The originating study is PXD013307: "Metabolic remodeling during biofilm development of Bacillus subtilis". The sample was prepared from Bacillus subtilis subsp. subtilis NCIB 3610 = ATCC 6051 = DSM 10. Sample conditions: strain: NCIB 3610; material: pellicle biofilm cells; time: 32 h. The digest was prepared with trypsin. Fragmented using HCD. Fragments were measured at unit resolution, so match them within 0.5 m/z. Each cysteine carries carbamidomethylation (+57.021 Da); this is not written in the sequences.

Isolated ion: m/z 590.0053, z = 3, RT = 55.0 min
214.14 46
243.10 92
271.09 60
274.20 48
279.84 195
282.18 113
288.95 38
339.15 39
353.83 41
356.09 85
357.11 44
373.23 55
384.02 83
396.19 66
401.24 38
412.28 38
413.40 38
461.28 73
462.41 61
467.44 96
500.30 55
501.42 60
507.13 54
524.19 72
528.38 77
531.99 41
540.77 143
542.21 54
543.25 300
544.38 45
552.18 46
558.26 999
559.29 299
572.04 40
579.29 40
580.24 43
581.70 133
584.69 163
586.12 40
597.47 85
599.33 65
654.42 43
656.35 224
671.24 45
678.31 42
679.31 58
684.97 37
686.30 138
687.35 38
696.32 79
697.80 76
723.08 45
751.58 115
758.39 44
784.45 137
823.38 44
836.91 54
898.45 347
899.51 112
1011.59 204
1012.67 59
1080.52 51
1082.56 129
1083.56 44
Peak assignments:
214.14	a2
279.84	y5^2
373.23	y3-NH3
461.28	y4
540.77	b10-H2O^2 or b10-NH3^2
558.26	y5
559.29	y5 M+1
597.47	b5
671.24	y6
696.32	b6
758.39	y7
Top hit: QLLELVLSNSIPANTR
Est. probability: 0.90
Mods: none
Formula: C77H134N22O25
Monoisotopic mass: 1766.9890 Da
Precursor mass error: +2.8 ppm
Matched intensity: 32%
Backbone bonds with an ion: 6 of 15
Source protein: Uncharacterized protein YxiF (yxiF, P42298)
Residues: 45-60
Organism: Bacillus subtilis